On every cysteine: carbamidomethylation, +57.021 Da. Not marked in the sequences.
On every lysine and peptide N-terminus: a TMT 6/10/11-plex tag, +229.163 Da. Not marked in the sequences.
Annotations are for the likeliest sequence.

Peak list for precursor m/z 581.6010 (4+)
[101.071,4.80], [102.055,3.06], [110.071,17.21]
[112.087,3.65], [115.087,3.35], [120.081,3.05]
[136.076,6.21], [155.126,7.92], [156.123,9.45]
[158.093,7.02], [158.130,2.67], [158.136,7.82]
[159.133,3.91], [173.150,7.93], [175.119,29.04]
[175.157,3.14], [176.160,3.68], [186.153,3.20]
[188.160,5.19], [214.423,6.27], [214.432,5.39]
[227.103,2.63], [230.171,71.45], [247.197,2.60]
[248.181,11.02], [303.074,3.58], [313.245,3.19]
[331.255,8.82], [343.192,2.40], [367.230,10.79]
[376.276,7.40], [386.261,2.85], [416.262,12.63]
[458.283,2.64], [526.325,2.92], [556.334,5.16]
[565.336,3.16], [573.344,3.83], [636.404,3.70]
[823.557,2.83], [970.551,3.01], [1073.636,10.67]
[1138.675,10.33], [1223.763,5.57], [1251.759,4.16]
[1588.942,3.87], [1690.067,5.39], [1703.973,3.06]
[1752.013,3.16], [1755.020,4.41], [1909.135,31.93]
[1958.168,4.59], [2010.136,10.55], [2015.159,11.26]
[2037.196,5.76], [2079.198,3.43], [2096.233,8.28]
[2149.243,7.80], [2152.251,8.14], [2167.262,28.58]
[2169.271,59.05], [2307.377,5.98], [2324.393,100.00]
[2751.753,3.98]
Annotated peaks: 175.119 -> y1 | 416.262 -> y3 | 367.230 -> b1 | 823.557 -> b3 | 526.325 -> b6^2 | 1138.675 -> b7 | 1251.759 -> b8 | 158.093 -> y1-NH3 | 1223.763 -> a8 | 101.071 -> imm(Q) | 110.071 -> imm(H) | 112.087 -> imm(R-NH3) | 230.171 -> whole tag
Peptide: HVKNGGSIPKSDQLR (prob. 99%)
Mods: only the fixed ones
Calculated mass: 2322.3740 Da
Mass error: +0.4 ppm
Cleavages seen: 7 of 14
Organism: Homo sapiens

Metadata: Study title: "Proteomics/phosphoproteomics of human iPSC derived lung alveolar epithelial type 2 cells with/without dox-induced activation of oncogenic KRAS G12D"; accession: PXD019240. Organism(s): Homo sapiens. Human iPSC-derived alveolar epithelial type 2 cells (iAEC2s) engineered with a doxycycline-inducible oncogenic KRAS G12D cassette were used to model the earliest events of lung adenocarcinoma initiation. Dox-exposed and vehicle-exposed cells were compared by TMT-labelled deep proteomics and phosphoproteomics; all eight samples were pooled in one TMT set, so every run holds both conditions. Sample conditions: strain: iPSC line with NKX2-1 GFP and SFTPC tdTomato reporters; material: iPSC-derived alveolar epithelial type 2 cells; genotype: doxycycline-inducible KRAS G12D in AAVS1; extract: whole proteome; tmt mix: doxycycline vs vehicle. Peptides were generated by digestion with trypsin. What were the spectra measured on? Q Exactive HF-X. These are deconvoluted peaks, so an ion of higher charge, the precursor included, can appear at its 1+ m/z.